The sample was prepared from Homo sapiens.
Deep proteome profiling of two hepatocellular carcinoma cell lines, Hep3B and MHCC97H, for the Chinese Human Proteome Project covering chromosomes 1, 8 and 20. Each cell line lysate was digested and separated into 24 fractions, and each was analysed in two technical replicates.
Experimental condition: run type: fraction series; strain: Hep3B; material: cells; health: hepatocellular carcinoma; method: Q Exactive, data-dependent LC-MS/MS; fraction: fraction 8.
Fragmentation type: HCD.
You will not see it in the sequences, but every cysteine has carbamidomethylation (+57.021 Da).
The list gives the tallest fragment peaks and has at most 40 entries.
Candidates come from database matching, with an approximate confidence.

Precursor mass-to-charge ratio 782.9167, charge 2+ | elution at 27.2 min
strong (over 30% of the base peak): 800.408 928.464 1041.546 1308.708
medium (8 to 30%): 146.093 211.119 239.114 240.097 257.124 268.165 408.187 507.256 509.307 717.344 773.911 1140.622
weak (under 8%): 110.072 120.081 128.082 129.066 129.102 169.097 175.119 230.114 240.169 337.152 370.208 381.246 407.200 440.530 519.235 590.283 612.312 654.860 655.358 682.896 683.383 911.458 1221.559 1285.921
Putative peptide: QQPAVLQPLASCPR, probability 0.99
Molecular formula: C67H113N21O20S
Precursor error: -0.2 ppm
Taxon: Homo sapiens
Order not fixed by the main ion series: P3-A4, P8-A10, S11-P13
Interpreted peaks: 169.10 [int PA], 175.12 [y1], 239.11 [b2-H2O], 240.10 [b2-NH3], 257.12 [b2], 268.17 [int PAV], 337.15 [b3-NH3], 407.20 [b4-H2O], 408.19 [b4-NH3], 507.26 [b5-NH3], 509.31 [int PAVLQ], 519.24 [y4], 654.86 [y12++], 655.36 [y12++ isotope], 773.91 [parent-H2O++], 800.41 [y7], 928.46 [y8], 1041.55 [y9], 1140.62 [y10], 1308.71 [y12]